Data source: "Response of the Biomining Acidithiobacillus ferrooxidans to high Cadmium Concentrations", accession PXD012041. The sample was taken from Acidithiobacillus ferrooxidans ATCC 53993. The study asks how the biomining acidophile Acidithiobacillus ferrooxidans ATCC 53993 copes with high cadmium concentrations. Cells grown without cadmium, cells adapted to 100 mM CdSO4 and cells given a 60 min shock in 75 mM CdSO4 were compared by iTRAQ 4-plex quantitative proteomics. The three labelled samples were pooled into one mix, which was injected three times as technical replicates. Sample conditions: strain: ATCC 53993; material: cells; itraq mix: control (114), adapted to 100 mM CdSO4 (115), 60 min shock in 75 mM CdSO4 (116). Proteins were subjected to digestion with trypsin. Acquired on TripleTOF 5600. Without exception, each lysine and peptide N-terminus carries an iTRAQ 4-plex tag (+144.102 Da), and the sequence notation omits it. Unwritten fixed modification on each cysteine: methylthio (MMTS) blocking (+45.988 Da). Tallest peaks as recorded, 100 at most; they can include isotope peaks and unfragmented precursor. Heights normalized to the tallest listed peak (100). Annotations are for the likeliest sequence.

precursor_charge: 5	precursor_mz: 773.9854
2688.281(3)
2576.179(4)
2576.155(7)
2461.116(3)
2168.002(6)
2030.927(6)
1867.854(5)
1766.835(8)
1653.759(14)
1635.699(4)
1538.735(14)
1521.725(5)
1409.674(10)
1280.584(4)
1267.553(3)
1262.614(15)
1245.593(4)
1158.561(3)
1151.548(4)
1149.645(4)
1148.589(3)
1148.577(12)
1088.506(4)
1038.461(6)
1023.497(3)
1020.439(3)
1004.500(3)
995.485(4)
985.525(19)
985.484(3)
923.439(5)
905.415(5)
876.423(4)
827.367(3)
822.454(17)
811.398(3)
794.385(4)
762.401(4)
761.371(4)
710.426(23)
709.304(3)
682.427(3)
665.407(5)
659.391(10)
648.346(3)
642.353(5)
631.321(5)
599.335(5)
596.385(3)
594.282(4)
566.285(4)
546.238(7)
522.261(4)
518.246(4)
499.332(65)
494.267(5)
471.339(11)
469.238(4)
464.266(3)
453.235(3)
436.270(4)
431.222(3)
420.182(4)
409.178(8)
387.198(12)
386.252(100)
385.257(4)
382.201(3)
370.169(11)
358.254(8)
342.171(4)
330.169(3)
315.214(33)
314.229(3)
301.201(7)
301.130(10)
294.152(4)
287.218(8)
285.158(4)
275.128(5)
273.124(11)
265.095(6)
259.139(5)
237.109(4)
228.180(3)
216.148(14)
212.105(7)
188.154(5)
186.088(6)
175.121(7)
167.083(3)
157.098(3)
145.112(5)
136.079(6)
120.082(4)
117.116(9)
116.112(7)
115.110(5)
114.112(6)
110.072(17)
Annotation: y1 175.121, y3 387.198, y4 659.391, y5 822.454, y6 985.525, y7 1148.589, y8 1262.614, y9 1409.674, y10 1538.735, y11 1653.759, y11++ 827.367, y12 1766.835, y13 1867.854, y14 2030.927, y15 2168.002, y18 2461.116, y20 2688.281, b1 216.148, b2 315.214, b3 386.252, b4 499.332, b5 596.385, b6 710.426, y2-NH3 273.124, y3-NH3 370.169, y4-NH3 642.353, y7-NH3++ 566.285, y8-NH3 1245.593, y10-NH3 1521.725, a1 188.154, a2 287.218, a3 358.254, a4 471.339, internal GQ 186.088, internal GVH 294.152, internal HY 301.130, internal PSGQV 469.238, internal YKPD 648.346, H immonium 110.072, F immonium 120.082, Y immonium 136.079, tag reporter 114.112, tag reporter 115.110, tag reporter 116.112, tag reporter 117.116
Candidates, best first: {"AVALPNPSGQVINGVHHYTIDEFNYYYKPDR": "99%"}
Modified residues: only the fixed ones
Molecular formula: C172[13C]6H261N45[15N]2O50
Backbone bonds with an ion: 22 of 30
Order not fixed by the main ion series: P7-V11, I12-N13, G14-H16, P29-D30